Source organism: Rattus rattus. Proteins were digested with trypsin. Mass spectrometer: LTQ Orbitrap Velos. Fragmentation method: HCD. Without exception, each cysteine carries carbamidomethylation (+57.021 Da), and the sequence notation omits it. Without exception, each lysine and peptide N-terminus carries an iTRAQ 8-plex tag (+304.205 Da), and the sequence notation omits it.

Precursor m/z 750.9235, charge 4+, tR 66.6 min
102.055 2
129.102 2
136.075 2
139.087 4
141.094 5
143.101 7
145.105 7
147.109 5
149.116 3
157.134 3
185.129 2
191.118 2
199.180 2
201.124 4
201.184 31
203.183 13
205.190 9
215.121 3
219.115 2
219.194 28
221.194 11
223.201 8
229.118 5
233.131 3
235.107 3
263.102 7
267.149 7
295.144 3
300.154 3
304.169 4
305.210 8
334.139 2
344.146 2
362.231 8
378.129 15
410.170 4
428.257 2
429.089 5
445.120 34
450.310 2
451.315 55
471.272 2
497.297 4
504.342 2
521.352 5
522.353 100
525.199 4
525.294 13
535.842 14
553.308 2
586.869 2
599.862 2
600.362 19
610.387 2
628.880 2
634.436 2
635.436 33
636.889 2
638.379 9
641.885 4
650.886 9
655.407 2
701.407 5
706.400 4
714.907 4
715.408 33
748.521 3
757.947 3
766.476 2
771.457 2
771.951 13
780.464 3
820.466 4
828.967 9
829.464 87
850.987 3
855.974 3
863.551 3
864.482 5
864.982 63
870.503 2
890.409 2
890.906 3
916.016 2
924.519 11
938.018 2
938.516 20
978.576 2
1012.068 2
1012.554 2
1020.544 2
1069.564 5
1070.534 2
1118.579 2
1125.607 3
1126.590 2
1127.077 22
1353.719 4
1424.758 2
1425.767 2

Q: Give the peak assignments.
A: [(451.315, "y1 +K"), (522.353, "y2 +A"), (635.436, "y3 +L"), (748.521, "y4 +L"), (863.551, "y5 +D"), (978.576, "y6 +D"), (362.231, "b1 +G"), (525.294, "b2 +Y"), (638.379, "b3 +I"), (535.842, "b4(2+) +K"), (600.362, "b5(2+) +E"), (650.886, "b6(2+) +T"), (715.408, "b7(2+) +E"), (771.951, "b8(2+) +L"), (829.464, "b9(2+) +D"), (864.982, "b10(2+) +A"), (938.516, "b11(2+) +F"), (1069.564, "b13(2+) +FD"), (1127.077, "b14(2+) +D"), (504.342, "y2-H2O"), (641.885, "b6-H2O(2+)"), (706.400, "b7-H2O(2+)"), (855.974, "b10-H2O(2+)"), (497.297, "a2"), (610.387, "a3"), (157.134, "internal-LA-CO"), (185.129, "internal-LA"), (191.118, "internal-AF-CO"), (201.124, "internal-LD-CO"), (219.115, "internal-AF"), (229.118, "internal-LD"), (235.107, "internal-FD-CO"), (263.102, "internal-FD"), (267.149, "internal-FF-CO"), (295.144, "internal-FF"), (300.154, "internal-LDA"), (334.139, "internal-DAF"), (344.146, "internal-DDL"), (378.129, "internal-FDD"), (410.170, "internal-FFD"), (525.199, "internal-FFDD"), (102.055, "Imm-E"), (136.075, "Imm-Y"), (305.210, "intact tag")]

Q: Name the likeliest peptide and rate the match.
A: GYIKETELDAFFDDLLAK
Match probability: 99%

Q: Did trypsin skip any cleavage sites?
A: No cut occurred after K4, so the count is 1.

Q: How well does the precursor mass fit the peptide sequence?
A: The calculated m/z equals 750.9229; accordingly, the error equals +0.8 ppm.